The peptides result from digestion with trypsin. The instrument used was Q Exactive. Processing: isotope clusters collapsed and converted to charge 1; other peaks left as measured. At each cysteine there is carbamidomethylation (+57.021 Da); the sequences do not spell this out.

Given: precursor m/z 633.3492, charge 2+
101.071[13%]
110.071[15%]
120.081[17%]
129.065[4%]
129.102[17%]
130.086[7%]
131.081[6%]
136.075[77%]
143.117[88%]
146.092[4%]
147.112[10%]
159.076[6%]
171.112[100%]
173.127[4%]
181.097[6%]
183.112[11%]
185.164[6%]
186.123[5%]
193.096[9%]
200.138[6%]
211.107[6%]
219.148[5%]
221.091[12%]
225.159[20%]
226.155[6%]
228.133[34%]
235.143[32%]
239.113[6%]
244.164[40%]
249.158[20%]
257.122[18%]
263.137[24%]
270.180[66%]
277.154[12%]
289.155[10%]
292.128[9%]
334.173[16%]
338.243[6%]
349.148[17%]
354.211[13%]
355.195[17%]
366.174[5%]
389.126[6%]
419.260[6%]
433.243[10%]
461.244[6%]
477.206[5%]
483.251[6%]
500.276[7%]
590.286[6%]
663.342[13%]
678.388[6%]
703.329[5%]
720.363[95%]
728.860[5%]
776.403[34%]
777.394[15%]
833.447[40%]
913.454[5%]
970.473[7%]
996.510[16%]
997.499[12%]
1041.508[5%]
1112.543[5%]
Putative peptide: GIVYLGYQQPK (99%)
PTMs: none | Bonds covered: 8 of 10 | Neutral mass: 1264.684 Da | Order not fixed by the main ion series: G1-I2
Peak assignments: b2 = 171.112, y6 = 720.363, a2 = 143.117, imm. Y = 136.075, b3 = 270.180, y2 = 244.164, y7 = 833.447, int. VY-CO = 235.143, int. VY = 263.137, int. YL-CO = 249.158, int. QQ = 257.122, y3-NH3 = 355.195, y1-H2O = 129.102, int. GYQ = 349.148, y8 = 996.510, int. YLG = 334.173, y5 = 663.342, y3-H2O = 354.211, imm. Q = 101.071, int. YL = 277.154, int. GY = 221.091, y1 = 147.112, b4 = 433.243, int. YQ = 292.128, int. GY-CO = 193.096, y1-NH3 = 130.086, y4 = 500.276, y2-H2O = 226.155, y4-NH3 = 483.251, int. GYQQ = 477.206